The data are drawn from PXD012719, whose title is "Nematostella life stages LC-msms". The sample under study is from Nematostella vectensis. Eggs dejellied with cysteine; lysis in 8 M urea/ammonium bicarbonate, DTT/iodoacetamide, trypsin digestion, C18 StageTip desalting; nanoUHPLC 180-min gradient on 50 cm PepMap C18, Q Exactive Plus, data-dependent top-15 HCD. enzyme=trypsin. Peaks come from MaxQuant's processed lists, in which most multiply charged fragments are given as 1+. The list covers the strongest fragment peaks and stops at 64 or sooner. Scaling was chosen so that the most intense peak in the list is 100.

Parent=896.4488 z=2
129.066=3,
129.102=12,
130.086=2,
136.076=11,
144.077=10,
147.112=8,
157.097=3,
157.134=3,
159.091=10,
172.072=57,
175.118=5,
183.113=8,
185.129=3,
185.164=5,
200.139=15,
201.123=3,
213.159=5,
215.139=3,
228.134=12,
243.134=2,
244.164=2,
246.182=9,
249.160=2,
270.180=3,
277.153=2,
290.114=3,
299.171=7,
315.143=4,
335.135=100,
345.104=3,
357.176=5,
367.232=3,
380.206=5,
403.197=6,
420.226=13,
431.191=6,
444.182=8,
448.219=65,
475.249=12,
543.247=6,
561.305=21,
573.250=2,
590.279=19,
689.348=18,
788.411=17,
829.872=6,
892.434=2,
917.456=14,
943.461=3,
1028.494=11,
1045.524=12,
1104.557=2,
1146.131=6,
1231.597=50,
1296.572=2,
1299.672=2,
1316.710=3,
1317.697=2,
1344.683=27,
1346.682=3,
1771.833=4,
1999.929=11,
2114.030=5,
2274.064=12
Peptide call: (+43.01)-QYIIWQEVVDNDVK
Conf.: 0.90
Mods: carbamylation on the N-terminus; Chemical formula: C81H122N20O26; Calculated monoisotopic mass: 1790.8839 Da; Explained intensity: 75%; Protein match: Beta-hexosaminidase (NEMVEDRAFT_v1g237718, A7RET7); Protein's organism: Nematostella vectensis; Observed mass: 1790.883 Da
Ions assigned: y1-H2O+ (129.102), y1-NH3+ (130.086), Y immonium (136.076), a1+ (144.077), y1+ (147.112), W immonium (159.091), b1+ (172.072), y2+ (246.182), internal YI-CO (249.160), internal YI (277.153), internal WQ (315.143), b2+ (335.135), internal DND (345.104), internal QEV (357.176), a3+ (420.226), b3-NH3+ (431.191), b3+ (448.219), y4+ (475.249), b4+ (561.305), y5-NH3+ (573.250), y5+ (590.279), y6+ (689.348), y7+ (788.411), y8+ (917.456), y9-NH3+ (1028.494), y9+ (1045.524), y10+ (1231.597), y11+ (1344.683)